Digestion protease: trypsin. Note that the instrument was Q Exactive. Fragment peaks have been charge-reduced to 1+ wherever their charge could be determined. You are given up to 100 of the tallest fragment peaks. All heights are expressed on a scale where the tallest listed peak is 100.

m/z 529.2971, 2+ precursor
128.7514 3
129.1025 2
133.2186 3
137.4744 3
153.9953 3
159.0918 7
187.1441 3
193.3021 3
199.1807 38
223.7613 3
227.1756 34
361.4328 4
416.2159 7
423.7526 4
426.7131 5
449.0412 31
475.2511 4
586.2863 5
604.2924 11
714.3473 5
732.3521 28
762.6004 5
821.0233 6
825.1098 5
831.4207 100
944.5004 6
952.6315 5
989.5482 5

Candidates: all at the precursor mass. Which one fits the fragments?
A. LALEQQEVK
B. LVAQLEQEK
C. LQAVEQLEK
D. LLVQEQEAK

The answer is LLVQEQEAK, option D.

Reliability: very high, 99%
Peak assignments: y7 (831.4207) | a2 (199.1807) | b2 (227.1756) | y6 (732.3521) | y5 (604.2924) | y7(2+) (416.2159) | y8 (944.5004) | y5-H2O (586.2863) | y6-H2O (714.3473) | y4 (475.2511) | y1-H2O (129.1025)